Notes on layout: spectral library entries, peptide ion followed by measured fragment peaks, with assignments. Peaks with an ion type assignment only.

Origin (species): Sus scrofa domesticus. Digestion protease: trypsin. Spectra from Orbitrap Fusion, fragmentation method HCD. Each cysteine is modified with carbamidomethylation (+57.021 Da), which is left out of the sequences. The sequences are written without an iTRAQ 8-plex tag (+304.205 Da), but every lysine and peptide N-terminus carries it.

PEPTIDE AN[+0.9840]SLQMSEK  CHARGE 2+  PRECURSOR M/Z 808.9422
376.246 100 b1
451.313 61 y1
491.272 100 b2
578.307 36 b3
663.399 13 a4
667.393 15 y3
673.380 15 b4-H2O
691.393 26 b4
798.434 19 y4
819.449 45 b5
926.495 11 y5
950.485 19 b6
1126.613 16 y7
1241.636 11 y8
Certainty: 99%

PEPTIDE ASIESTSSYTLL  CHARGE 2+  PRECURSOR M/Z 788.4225
136.076 100 imm. Y
245.186 15 y2
376.244 47 b1
463.278 31 b2
548.369 15 a3
558.351 13 b3-H2O
576.362 37 b3
705.405 59 b4
774.425 19 b5-H2O
792.435 25 b5
875.475 17 b6-H2O
893.485 15 b6
962.507 18 b7-H2O
980.518 12 b7
1049.537 39 b8-H2O
1067.550 13 b8
1313.641 11 b10-H2O
Certainty: 99%

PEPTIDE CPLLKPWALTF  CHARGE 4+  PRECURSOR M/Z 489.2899
133.043 51 imm. C(cam)
159.092 17 imm. W
166.087 64 y1
267.134 36 y2
465.238 100 b1
610.883 24 b5++
675.377 20 b3
Certainty: 99%